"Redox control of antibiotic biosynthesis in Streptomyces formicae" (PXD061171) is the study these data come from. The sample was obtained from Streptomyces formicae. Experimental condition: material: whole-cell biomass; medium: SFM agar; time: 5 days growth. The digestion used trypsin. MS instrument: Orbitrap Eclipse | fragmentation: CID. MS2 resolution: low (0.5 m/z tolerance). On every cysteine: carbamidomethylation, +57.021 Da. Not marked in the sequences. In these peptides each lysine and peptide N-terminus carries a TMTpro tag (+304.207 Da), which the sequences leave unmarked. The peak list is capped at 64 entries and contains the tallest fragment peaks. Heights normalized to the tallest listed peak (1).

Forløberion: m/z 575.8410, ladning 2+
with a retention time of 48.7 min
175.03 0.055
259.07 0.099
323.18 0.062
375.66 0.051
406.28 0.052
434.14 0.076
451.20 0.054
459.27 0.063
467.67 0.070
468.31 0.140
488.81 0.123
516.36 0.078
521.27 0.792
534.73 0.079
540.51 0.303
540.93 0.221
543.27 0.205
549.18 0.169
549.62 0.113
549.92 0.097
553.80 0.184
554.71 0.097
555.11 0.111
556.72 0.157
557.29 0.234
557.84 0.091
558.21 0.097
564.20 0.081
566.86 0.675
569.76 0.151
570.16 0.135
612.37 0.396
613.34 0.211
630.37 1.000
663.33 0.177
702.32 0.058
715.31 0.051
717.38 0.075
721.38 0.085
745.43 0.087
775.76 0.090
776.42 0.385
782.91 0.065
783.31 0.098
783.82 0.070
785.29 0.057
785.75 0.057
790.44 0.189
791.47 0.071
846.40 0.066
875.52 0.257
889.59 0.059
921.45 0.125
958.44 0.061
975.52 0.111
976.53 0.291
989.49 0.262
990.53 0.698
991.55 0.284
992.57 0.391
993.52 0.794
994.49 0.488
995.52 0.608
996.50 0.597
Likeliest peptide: TDAALVTR (firm)
Modifications: only the fixed ones | Formula: C43[13C]7H88N12[15N]2O16 | Calculated monoisotopic mass: 1149.6678 Da | Share of listed intensity explained: 30% | Bonds covered: 6 of 7 | From protein: N-carbamoylputrescine amidase (KY5_6137c, A0A291QI86) | Protein positions: 88-95 | Species: Streptomyces formicae
Assignments: [(175.03, "y(1)+"), (259.07, "y(2)-NH3+"), (406.28, "b(1)+"), (521.27, "b(2)+"), (564.20, "a(3)+"), (566.86, "prec-H2O++"), (630.37, "y(6)+"), (663.33, "b(4)+"), (745.43, "y(7)+"), (776.42, "b(5)+"), (875.52, "b(6)+"), (958.44, "b(7)-H2O+"), (976.53, "b(7)+")]